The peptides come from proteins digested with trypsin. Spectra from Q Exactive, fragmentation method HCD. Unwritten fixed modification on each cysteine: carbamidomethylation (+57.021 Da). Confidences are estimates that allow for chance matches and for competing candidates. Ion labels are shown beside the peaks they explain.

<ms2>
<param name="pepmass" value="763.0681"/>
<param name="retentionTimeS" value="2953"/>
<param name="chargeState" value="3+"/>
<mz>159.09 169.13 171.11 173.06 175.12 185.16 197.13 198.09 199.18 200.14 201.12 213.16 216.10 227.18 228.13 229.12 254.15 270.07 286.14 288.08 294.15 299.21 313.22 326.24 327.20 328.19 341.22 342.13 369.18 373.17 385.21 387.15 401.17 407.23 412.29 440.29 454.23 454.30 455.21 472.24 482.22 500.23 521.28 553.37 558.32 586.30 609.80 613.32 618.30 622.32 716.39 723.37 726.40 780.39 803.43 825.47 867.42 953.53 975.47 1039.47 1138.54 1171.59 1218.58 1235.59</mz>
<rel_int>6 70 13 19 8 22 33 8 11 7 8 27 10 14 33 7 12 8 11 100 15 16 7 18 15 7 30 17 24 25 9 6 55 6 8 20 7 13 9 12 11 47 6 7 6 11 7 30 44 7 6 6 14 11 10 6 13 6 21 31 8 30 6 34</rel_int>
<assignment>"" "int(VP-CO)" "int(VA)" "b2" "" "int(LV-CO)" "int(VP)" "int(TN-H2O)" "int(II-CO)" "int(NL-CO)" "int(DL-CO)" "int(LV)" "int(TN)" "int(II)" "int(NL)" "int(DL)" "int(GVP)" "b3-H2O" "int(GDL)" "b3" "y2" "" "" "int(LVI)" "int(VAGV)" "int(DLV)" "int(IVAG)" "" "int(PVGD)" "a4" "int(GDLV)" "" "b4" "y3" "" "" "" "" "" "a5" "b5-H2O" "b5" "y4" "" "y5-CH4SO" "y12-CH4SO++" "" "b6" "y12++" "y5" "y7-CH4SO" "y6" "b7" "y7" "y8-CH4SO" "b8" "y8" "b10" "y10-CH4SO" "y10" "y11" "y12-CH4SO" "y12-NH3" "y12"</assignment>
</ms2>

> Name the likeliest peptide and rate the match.
DGDLVIIVAGVPVGDSGTTNLM(ox)K [high]

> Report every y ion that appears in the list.
y2, y3, y4, y5, y6, y7, y8, y10, y11 and y12.